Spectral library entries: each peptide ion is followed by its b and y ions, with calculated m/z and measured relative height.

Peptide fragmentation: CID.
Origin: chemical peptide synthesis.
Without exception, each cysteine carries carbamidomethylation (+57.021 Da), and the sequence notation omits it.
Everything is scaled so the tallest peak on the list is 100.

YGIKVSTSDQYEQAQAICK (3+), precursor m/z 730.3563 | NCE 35
307.143 44 y2
310.165 2 y5^2
334.176 3 b3
345.684 2 y6^2
375.213 1 b7^2
409.713 7 y7^2
420.228 29 y3
462.271 6 b4
474.234 7 y8^2
476.243 8 b9^2
491.265 54 y4
540.272 24 b10^2
555.766 15 y9^2
561.340 9 b5
619.323 56 y5
621.804 25 b11^2
648.372 9 b6
677.309 13 y11^2
686.325 24 b12^2
690.360 51 y6
720.825 41 y12^2
749.419 9 b7
750.354 31 b13^2
771.349 5 y13^2
785.873 56 b14^2
814.865 7 y14^2
818.419 47 y7
836.451 7 b8
849.902 60 b15^2
864.399 5 y15^2
885.421 51 b16^2
928.446 12 y16^2
941.963 100 b17^2
947.461 42 y8
951.478 15 b9
984.988 2 y17^2
1013.499 14 y18^2
1021.978 64 b18^2
1079.537 21 b10
1110.525 18 y9
1238.583 2 y10
1242.600 9 b11
1353.610 1 y11
1371.643 7 b12
1499.701 1 b13
1570.738 1 b14

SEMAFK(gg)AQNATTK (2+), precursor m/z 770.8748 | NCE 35
217.082 1 b2
248.160 4 y2
331.677 1 y6^2
348.122 12 b3
349.208 15 y3
419.159 13 b4
420.245 13 y4
488.265 5 y8^2
534.288 26 y5
561.799 26 y9^2
566.228 12 b5
597.317 28 y10^2
662.347 31 y6
662.838 76 y11^2
697.822 2 b12^2
727.359 3 y12^2
733.384 100 y7
808.366 29 b6
879.403 15 b7
975.522 52 y8
1007.461 15 b8
1121.504 8 b9
1122.590 46 y9
1192.542 11 b10
1193.627 20 y10
1293.589 7 b11
1324.668 3 y11
1394.637 5 b12

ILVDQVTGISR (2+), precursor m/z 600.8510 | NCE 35
175.119 3 y1
227.175 33 b2
262.151 31 y2
326.244 11 b3
375.235 7 y3
380.719 3 y7^2
432.257 40 y4
438.233 2 y8^2
441.271 13 b4
487.767 28 y9^2
533.304 64 y5
544.309 14 y10^2
569.329 20 b5
632.373 33 y6
668.398 24 b6
760.431 24 y7
769.445 13 b7
826.467 6 b8
875.458 68 y8
939.551 30 b9
974.527 100 y9
1026.583 6 b10
1087.611 3 y10